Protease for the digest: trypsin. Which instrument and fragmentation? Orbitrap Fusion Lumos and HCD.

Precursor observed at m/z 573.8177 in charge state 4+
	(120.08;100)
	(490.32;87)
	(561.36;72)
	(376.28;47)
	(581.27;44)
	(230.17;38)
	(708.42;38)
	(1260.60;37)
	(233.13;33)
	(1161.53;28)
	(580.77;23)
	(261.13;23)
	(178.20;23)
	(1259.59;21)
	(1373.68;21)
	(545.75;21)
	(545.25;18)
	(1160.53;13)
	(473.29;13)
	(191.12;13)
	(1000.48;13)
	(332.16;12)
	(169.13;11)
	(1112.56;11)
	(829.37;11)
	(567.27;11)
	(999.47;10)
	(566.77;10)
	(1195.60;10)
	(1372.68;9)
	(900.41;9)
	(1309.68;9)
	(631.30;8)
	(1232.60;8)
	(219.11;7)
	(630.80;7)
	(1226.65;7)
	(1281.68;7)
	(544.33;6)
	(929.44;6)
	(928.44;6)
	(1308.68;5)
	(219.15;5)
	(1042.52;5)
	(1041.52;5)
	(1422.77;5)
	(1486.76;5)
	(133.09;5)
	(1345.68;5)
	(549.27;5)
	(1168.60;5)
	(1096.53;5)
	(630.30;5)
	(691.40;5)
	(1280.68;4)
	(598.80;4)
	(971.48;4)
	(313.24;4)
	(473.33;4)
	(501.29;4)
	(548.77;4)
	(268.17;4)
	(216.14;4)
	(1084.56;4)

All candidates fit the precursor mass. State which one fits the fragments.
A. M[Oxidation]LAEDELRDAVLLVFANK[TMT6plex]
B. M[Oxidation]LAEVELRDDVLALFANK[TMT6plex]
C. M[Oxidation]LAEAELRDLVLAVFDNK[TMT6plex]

A, peptide M[Oxidation]LAEDELRDAVLLVFANK[TMT6plex]. Matched b and y ions by option: 12 for A, 6 for B and 4 for C.

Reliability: high, 99%
Ions assigned: y1 (376.28), y2 (490.32), y3 (561.36), y4 (708.42), b2 (261.13), b3 (332.16), b9^2+ (545.25), b10 (1160.53), b10^2+ (580.77), b11 (1259.59), b11^2+ (630.30), b12 (1372.68), y2-NH3 (473.29), y3-NH3 (544.33), y4-NH3 (691.40), b3-CH4SO (268.17), b10-CH4SO (1096.53), b11-CH4SO (1195.60), b12-CH4SO (1308.68), a2 (233.13), int. FA-CO (191.12), int. FA (219.11), immonium F (120.08), tag ion (230.17), b9^2+ isotope (545.75), b11^2+ isotope (630.80), b11^2+ 2nd isotope (631.30)